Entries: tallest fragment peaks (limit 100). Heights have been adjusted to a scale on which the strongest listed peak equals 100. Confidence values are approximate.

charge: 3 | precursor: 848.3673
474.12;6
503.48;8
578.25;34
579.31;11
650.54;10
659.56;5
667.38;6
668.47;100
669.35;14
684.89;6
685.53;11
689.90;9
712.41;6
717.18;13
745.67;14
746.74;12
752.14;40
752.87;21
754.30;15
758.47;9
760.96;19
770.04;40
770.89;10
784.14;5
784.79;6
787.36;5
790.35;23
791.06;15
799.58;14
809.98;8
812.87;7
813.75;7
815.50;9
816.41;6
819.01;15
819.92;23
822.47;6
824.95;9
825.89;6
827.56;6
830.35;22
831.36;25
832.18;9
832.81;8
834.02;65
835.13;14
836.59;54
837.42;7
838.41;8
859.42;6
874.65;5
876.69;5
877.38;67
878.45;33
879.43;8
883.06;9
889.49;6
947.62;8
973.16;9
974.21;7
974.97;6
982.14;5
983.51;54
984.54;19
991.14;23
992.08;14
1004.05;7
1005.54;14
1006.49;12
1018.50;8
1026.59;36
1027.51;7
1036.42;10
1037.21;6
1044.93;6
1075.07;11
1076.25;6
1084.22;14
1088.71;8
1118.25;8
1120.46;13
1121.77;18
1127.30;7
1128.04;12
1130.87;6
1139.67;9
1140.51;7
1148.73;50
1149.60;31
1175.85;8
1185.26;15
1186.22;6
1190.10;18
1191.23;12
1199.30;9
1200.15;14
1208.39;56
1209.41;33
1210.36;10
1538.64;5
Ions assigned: 578.25 -> y5, 877.38 -> y8, 1005.54 -> y9, 1120.46 -> y10, 668.47 -> y12++, 754.30 -> y14++, 819.01 -> y15++, 947.62 -> y17++, 991.14 -> y18++, 1026.59 -> y19++, 752.14 -> y21+++, 1185.26 -> y22++, 1036.42 -> b10, 1208.39 -> b12, 712.41 -> b14++, 1538.64 -> b15, 770.04 -> b15++, 834.02 -> b16++, 983.51 -> b19++, 1148.73 -> b22++, 1199.30 -> b23++, 859.42 -> y8-H2O, 760.96 -> b15-H2O++, 824.95 -> b16-H2O++, 1139.67 -> b22-H2O++, 1190.10 -> b23-H2O++, 503.48 -> y9++ or y14+++, 1075.07 -> b21-H2O++ or y20-H2O++, 1084.22 -> y20++ or b21++, 579.31 -> y5 iso1, 878.45 -> y8 iso1, 1209.41 -> b12 iso1
Potential peptides: {"SSDSDASKEEGDSKDKPSDSNETK": "99%"}
Elemental formula: C98H159N29O50
Monoisotopic mass: 2542.0791 Da
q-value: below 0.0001
Measured neutral mass: 2542.080 Da
Residues whose order the peaks leave open: S4-D5, K8-E9, G11-D12, S13-K14, P17-D19, S20-E22

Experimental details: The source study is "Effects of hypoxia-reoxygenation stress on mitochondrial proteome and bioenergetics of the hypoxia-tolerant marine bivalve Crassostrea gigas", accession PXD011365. The specimen is from Magallana gigas. Sample conditions: material: gill mitochondria; extract: phosphoprotein-enriched mitochondrial proteins. Proteolytic enzyme: trypsin. Fragment tolerance: 0.5 m/z.